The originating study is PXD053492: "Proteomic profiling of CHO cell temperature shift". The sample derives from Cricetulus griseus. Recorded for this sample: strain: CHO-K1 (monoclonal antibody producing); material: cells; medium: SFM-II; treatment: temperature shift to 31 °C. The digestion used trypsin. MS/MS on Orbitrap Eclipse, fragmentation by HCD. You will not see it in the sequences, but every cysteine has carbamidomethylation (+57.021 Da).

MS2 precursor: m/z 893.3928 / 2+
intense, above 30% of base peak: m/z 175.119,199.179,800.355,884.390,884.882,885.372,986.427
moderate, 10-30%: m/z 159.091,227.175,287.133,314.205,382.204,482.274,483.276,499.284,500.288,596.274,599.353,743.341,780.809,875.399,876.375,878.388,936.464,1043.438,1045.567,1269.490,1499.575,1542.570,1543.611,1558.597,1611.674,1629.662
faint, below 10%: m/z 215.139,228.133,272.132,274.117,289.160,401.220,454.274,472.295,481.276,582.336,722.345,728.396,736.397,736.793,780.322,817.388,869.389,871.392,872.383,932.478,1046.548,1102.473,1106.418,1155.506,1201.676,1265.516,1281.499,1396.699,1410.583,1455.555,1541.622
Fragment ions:
  175.119 y1 +R
  289.160 y2 +N
  596.274 y5 +GYS
  743.341 y6 +F
  872.383 y7 +E
  986.427 y8 +N
  736.793 y11++ +WYD[+21.9819]
  780.322 y12++ +S
  227.175 b2 +LI
  314.205 b3 +S
  500.288 b4 +W
  800.355 b6 +YD[+21.9819]
  1043.438 b8 +NE
  1410.583 b11 +FGY
  1611.674 b13 +SN
  272.132 y2-NH3
  1106.418 y9-NH3
  1269.490 y10-NH3
  1455.555 y11-NH3
  1541.622 y12-H2O
  1542.570 y12-NH3
  482.274 b4-H2O
  199.179 a2
  884.390 precursor-H2O++
  884.882 precursor-NH3++
  274.117 internal-SW
  159.091 W immonium
Likeliest peptide: LISWYDNEFGYSNR plus a sodium ion in place of a proton (+21.982 Da), site not determined
Confidence in the match: 0.90
Other possibilities: n/a
Precursor neutral mass: 1784.771 Da